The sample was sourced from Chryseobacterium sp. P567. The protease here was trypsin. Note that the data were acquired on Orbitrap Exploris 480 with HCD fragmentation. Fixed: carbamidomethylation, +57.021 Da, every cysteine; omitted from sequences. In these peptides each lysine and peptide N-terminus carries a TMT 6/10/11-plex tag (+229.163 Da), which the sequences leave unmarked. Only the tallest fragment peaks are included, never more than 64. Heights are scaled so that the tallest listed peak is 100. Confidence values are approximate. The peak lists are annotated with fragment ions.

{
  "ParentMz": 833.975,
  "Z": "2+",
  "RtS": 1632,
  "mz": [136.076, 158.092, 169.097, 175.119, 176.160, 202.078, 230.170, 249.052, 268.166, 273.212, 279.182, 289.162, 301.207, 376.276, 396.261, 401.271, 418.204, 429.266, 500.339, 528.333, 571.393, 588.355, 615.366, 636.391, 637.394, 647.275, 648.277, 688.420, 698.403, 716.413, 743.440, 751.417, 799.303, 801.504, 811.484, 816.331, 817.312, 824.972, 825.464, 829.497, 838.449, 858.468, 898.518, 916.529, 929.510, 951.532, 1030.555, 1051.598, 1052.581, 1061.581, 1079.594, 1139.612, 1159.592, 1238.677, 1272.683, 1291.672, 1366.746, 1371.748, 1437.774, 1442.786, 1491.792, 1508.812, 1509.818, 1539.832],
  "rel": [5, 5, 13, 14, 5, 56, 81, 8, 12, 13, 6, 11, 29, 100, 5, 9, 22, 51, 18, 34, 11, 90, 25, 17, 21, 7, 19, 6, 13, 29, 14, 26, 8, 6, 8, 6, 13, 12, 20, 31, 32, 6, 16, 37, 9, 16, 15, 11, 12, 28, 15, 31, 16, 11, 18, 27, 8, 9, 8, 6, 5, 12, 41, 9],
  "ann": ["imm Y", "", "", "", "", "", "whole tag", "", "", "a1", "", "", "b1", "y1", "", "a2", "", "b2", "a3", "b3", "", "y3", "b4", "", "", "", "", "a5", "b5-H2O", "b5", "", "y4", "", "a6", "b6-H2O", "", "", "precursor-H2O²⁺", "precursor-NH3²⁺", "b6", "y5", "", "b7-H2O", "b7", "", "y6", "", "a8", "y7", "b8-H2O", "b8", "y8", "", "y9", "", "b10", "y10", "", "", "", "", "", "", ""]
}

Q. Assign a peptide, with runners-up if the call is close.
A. {"AQVSTLSYPDK": "firm"}

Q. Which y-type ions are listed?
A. y1, y3, y4, y5, y6, y7, y8, y9 and y10.

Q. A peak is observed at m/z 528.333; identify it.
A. The m/z 528.333 peak is b3, meaning the first 3 residues (AQV), charge 1+.

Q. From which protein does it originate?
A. Efflux RND transporter periplasmic adaptor subunit (EG352_12340, A0AAD0YX19, Chryseobacterium indologenes), residues 233 to 243; number of other genes with the same peptide: 4.

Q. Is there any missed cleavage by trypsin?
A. Missed cleavages: none.